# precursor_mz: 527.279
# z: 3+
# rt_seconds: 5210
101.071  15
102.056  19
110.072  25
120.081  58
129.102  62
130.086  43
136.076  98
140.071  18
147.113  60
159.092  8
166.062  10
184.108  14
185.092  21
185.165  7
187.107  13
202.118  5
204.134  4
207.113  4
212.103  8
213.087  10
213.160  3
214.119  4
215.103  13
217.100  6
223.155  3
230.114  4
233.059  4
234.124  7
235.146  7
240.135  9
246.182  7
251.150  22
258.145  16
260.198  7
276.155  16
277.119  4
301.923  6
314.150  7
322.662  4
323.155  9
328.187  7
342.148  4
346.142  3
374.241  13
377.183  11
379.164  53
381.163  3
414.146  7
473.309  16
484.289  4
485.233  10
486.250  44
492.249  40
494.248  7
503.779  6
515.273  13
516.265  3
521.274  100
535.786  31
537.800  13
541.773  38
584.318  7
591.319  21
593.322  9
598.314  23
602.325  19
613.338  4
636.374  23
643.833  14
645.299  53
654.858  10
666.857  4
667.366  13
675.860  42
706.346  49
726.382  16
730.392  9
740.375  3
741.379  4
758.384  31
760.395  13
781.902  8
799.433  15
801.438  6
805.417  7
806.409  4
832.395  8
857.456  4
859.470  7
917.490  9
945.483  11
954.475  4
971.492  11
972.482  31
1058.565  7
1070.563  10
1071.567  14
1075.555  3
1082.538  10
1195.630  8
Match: QTFERLVDVICEK, high
Intensity explained: 62%
Residues the ladder does not order: R5-L6
Labelled peaks:
a1: 101.071
imm. E: 102.056
imm. F: 120.081
y1-H2O: 129.102
y1-NH3: 130.086
y1: 147.113
LV-CO internal: 185.165
VD-CO internal: 187.107
a2: 202.118
b2-H2O: 212.103
b2-NH3: 213.087
LV internal: 213.160
VD internal: 215.103
IC internal: 217.100
b2: 230.114
CE internal: 233.059
y2-H2O: 258.145
y2: 276.155
FE internal: 277.119
b5-H2O++: 322.662
b5-NH3++: 323.155
LVD internal: 328.187
ICE internal: 346.142
b3: 377.183
y3: 379.164
RLVD internal: 484.289
b8-H2O++: 486.250
y4: 492.249
precursor-H2O+++: 521.274
b9-H2O++: 535.786
y9++: 537.800
y5: 591.319
y10-H2O++: 593.322
y10++: 602.325
b11-H2O++: 643.833
b5-NH3: 645.299
y11-H2O++: 666.857
y11++: 675.860
y6: 706.346
y12++: 726.382
b6-NH3: 758.384
y7: 805.417
b7-NH3: 857.456
b8-H2O: 971.492
b8-NH3: 972.482
b9-H2O: 1070.563
Further peaks fit a co-eluting peptide: IHGFSPTRDAILYYVNLK, 4+, precursor 527.54. Ions: b2 251.150, y2 260.198, y3 374.241, y4 473.309, y5 636.374, b7 740.375, y6 799.433, b10 1082.538, b11 1195.630

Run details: Derived from Mus musculus. Recorded for this sample: strain: C57BL/10J; extract: SDS lysate, MED FASP LysC and trypsin digest. The digesting enzyme was trypsin. Run on Q Exactive HF, fragmented with HCD.